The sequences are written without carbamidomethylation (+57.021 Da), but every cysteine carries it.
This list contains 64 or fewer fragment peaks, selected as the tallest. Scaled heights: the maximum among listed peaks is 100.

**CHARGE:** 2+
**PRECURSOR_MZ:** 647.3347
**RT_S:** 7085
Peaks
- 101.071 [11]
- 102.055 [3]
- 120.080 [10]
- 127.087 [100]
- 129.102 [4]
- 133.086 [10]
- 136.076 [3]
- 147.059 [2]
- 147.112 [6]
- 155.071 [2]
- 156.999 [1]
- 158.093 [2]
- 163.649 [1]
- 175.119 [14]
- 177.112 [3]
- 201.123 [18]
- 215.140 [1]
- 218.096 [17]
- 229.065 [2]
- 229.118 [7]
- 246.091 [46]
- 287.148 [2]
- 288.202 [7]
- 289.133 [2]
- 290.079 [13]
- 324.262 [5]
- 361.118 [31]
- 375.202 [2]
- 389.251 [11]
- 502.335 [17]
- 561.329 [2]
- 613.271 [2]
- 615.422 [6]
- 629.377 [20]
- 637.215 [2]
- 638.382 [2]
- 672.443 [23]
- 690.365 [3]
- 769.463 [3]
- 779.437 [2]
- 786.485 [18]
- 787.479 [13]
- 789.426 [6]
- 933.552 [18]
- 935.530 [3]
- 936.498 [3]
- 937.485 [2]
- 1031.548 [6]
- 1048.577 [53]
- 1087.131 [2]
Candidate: [Carbamyl]-AMDFNGILTIR [0.99]
Share of listed intensity explained: 52%
Source protein: Basement membrane-specific heparan sulfate proteoglycan core protein (HSPG2, P98160)
Protein's organism: Homo sapiens
Measured neutral mass: 1292.655 Da
Fragment matches: {"120.080": "imm F", "158.093": "y(1)-NH3", "175.119": "y(1)", "215.140": "int(LT)", "218.096": "a(2)", "246.091": "b(2)", "288.202": "y(2)", "361.118": "b(3)", "389.251": "y(3)", "502.335": "y(4)", "615.422": "y(5)", "672.443": "y(6)", "769.463": "y(7)-NH3", "786.485": "y(7)", "933.552": "y(8)", "1031.548": "y(9)-NH3", "1048.577": "y(9)"}

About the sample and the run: The sample was sourced from Homo sapiens. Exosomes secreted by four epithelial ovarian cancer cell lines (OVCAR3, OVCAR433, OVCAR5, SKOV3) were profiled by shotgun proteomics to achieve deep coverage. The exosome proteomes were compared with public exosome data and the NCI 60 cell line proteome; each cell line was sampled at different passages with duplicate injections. Conditions of this sample: strain: OVCAR433; material: exosomes from cell culture; health: epithelial ovarian cancer; method: Q Exactive LC-MS/MS. Digestion enzyme: trypsin. Fragmentation was carried out by HCD.